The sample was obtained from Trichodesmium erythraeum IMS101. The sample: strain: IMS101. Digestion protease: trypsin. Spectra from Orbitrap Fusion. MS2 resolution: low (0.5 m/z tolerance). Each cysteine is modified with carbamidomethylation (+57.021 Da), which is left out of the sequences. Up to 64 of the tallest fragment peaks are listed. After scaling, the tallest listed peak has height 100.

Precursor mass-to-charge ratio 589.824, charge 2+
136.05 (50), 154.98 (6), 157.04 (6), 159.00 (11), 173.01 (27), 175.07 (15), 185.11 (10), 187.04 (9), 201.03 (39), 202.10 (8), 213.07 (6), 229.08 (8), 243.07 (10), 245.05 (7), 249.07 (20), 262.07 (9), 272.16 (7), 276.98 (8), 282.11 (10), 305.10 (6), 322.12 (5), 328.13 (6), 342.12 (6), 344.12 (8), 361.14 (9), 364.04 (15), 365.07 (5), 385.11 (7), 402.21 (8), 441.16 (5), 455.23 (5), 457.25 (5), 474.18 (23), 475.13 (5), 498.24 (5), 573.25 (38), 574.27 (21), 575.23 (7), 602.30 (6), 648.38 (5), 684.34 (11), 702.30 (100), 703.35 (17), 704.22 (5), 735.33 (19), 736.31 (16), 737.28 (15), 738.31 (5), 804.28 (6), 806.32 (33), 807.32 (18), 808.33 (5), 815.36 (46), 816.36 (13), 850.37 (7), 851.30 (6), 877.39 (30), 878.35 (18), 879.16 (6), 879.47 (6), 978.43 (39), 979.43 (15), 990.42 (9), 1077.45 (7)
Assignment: AEYIEVLVSR
Assignment confidence: secure
Chemical formula: C53H87N13O17
From protein: Methyltransferase type 11 (Tery_3236, Q10ZH3)
Residues: 227-236
Taxon: Trichodesmium erythraeum
Observed mass: 1177.633 Da
Residues whose order the peaks leave open: A1-E2
Identified fragments:
136.05 50 imm Y
154.98 6 n/a
157.04 6 y1-H2O
159.00 11 n/a
173.01 27 a2
175.07 15 y1
185.11 10 n/a
187.04 9 n/a
201.03 39 b2
202.10 8 n/a
213.07 6 n/a
229.08 8 n/a
243.07 10 n/a
245.05 7 y2-NH3
249.07 20 n/a
262.07 9 y2
272.16 7 n/a
276.98 8 n/a
282.11 10 n/a
305.10 6 n/a
322.12 5 n/a
328.13 6 n/a
342.12 6 n/a
344.12 8 y3-NH3
361.14 9 y3
364.04 15 b3
365.07 5 n/a
385.11 7 n/a
402.21 8 n/a
441.16 5 n/a
455.23 5 n/a
457.25 5 y4-NH3
474.18 23 y4
475.13 5 y4 M+1
498.24 5 n/a
573.25 38 y5
574.27 21 n/a
575.23 7 n/a
602.30 6 n/a
648.38 5 n/a
684.34 11 y6-H2O
702.30 100 y6
703.35 17 y6 M+1
704.22 5 n/a
735.33 19 n/a
736.31 16 n/a
737.28 15 n/a
738.31 5 n/a
804.28 6 n/a
806.32 33 n/a
807.32 18 n/a
808.33 5 n/a
815.36 46 y7
816.36 13 y7 M+1
850.37 7 n/a
851.30 6 n/a
877.39 30 n/a
878.35 18 n/a
879.16 6 n/a
879.47 6 n/a
978.43 39 y8
979.43 15 y8 M+1
990.42 9 n/a
1077.45 7 n/a